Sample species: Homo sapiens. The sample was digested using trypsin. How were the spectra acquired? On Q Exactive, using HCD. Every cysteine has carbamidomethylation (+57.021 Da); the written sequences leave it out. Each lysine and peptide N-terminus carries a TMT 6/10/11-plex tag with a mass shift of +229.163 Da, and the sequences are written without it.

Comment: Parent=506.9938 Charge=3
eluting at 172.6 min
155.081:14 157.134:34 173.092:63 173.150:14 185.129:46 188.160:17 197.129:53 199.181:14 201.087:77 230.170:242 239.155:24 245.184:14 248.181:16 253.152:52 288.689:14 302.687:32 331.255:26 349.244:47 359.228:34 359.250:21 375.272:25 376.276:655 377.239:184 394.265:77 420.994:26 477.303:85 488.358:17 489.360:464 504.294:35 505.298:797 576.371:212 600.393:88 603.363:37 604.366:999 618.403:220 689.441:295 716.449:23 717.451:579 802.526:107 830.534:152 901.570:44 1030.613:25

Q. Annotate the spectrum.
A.
  376.276 y1 +K
  489.360 y2 +L
  245.184 y2 2+
  618.403 y3 +E
  689.441 y4 +A
  802.526 y5 +L
  377.239 b1 +F
  505.298 b2 +Q
  604.366 b3 +V
  717.451 b4 +L
  830.534 b5 +L
  901.570 b6 +A
  1030.613 b7 +E
  359.250 y1-NH3
  600.393 y3-H2O
  349.244 a1
  477.303 a2
  576.371 a3
  157.134 internal LA-CO
  173.092 internal AE-CO
  185.129 internal LA
  201.087 internal AE
  230.170 intact tag

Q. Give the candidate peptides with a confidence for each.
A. FQVLLAELK
How sure: almost certain

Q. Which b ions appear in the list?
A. b1, b2, b3, b4, b5, b6 and b7.